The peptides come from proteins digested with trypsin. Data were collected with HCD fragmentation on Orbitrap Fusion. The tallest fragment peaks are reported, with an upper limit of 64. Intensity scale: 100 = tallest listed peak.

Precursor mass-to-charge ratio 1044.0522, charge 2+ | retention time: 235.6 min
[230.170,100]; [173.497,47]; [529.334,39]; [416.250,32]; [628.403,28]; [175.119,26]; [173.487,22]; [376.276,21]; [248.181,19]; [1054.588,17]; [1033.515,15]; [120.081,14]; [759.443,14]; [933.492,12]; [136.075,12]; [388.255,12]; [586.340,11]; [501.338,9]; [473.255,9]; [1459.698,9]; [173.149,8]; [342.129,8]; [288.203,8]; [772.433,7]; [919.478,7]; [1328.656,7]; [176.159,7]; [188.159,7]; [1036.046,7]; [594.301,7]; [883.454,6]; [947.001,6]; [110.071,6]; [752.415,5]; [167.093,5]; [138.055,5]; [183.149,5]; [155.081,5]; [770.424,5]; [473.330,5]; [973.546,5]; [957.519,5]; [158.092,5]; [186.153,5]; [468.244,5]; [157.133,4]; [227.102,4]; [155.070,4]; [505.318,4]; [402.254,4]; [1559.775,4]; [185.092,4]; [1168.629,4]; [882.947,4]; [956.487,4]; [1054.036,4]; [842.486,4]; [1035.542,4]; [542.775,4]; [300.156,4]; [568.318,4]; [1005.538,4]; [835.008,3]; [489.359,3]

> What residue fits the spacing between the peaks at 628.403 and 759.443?
Between the peaks lies a gap of 131.040, matching methionine (M), for which the residue mass is 131.040.

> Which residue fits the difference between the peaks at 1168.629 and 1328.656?
A difference of 160.027 is observed; it matches cysteine (C) with carbamidomethylation, residue mass 160.031.

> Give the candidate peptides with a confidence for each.
[TMT6plex]-WLVMC[Carbamidomethyl]NPGLAEVIAER
Match confidence: very strong, 99%

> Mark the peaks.
175.119 (y1) | 1054.588 (y10) | 1168.629 (y11) | 1328.656 (y12) | 1459.698 (y13) | 416.250 (b1) | 529.334 (b2) | 628.403 (b3) | 759.443 (b4) | 919.478 (b5) | 1033.515 (b6) | 158.092 (y1-NH3) | 388.255 (a1) | 501.338 (a2) | 1035.542 (p-NH3^2+) | 300.156 (int(AEV)) | 468.244 (int(PGLAE)) | 230.170 (intact tag) | 1036.046 (p-NH3^2+ isotope)

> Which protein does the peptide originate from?
Alpha-1,4 glucan phosphorylase (A0A8D2C2H4), residues 1019 to 1034; the same sequence is also encoded elsewhere (other genes: 10).